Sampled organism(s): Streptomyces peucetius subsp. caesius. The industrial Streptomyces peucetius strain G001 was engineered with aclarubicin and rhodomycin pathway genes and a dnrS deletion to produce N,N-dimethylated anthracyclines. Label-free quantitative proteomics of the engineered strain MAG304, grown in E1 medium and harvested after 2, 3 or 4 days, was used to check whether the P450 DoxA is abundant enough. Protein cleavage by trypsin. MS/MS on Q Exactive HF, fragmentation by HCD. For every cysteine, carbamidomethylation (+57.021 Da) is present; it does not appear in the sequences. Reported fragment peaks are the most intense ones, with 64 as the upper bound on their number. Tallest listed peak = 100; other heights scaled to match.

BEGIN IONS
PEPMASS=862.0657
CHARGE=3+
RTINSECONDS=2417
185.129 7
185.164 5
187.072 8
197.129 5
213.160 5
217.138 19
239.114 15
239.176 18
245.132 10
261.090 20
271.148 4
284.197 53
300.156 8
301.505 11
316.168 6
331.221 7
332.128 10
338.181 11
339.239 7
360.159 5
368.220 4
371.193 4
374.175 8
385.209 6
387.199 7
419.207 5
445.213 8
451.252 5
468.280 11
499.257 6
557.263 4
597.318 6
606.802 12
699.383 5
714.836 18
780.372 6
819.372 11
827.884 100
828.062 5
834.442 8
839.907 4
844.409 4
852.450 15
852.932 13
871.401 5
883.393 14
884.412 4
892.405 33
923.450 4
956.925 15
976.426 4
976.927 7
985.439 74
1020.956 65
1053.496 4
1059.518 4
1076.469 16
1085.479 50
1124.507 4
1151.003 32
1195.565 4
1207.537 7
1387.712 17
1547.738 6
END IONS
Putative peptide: VALMEAGEEPESEAAMAAAEEHRR
Confidence: 0.99
Modified residues: none
Chemical formula: C105H170N32O40S2
Calculated mass: 2583.1694 Da
Mass error: +2.3 ppm
Bonds covered: 13 of 23
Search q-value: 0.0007
Order not shown by the fragments: V1-A2, P10-E11, S12-E13, A14-E20
Assignments:
| m/z | ion |
|---|---|
| 331.221 | y(2) |
| 468.280 | y(3) |
| 597.318 | y(4) |
| 606.802 | y(11)++ |
| 714.836 | y(13)++ |
| 827.884 | y(15)++ |
| 892.405 | y(16)++ |
| 956.925 | y(17)++ |
| 985.439 | y(18)++ |
| 1020.956 | y(19)++ |
| 1085.479 | y(20)++ |
| 1151.003 | y(21)++ |
| 1207.537 | y(22)++ |
| 284.197 | b(3) |
| 451.252 | y(3)-NH3 |
| 780.372 | y(6)-NH3 |
| 1053.496 | y(9)-NH3 |
| 1195.565 | y(11)-NH3 |
| 819.372 | y(15)-NH3++ |
| 883.393 | y(16)-H2O++ |
| 976.426 | y(18)-H2O++ |
| 976.927 | y(18)-NH3++ |
| 1076.469 | y(20)-H2O++ |
| 185.129 | int. AL |
| 187.072 | int. GE |
| 217.138 | int. LM-CO |
| 245.132 | int. LM |
| 261.090 | int. ME |
| 316.168 | int. ALM |
| 332.128 | int. MEA |
| 374.175 | int. LME |
| 445.213 | int. ALME |